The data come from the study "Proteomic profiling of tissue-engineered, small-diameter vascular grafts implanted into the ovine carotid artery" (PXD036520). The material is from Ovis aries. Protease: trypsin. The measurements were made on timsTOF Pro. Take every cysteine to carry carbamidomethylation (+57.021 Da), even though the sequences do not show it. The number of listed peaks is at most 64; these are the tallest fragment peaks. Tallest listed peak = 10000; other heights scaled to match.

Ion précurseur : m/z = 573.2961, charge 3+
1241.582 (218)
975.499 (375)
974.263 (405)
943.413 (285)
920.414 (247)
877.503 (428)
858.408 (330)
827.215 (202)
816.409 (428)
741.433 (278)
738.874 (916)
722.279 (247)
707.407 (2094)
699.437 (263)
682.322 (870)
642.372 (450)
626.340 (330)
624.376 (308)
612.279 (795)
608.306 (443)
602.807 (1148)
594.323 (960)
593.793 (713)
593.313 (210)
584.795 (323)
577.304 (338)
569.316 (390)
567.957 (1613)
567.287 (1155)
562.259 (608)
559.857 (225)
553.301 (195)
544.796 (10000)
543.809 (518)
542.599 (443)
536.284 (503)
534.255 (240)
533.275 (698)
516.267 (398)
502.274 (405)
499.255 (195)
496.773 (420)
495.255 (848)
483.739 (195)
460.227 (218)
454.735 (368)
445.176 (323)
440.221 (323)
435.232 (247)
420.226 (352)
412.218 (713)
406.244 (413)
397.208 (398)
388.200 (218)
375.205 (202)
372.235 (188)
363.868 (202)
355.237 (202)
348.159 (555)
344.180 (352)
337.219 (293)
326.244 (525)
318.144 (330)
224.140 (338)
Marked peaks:
642.372	y(5)
741.433	y(6) +V
544.796	y(9) 2+ +PSY
682.322	y(11) 2+ +CD
738.874	y(12) 2+ +I
355.237	b(3) +QLI
536.284	y(9)-NH3 2+
593.313	y(10)-H2O 2+
593.793	y(10)-NH3 2+
224.140	b(2)-H2O
337.219	b(3)-H2O
612.279	b(5)-H2O
567.287	precursor-H2O 3+
348.159	internal-PSY
Proposed sequence: QLICDPSYVPDRVR 90%
Share of listed intensity explained: 44%; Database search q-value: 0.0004; From protein: GDP dissociation inhibitor 1 (GDI1, A0AC11C6U4); Taxon: Ovis aries; Observed mass: 1716.866 Da; Stretches of unproven order: Q1-L2, C4-D5, P6-Y8, P10-R14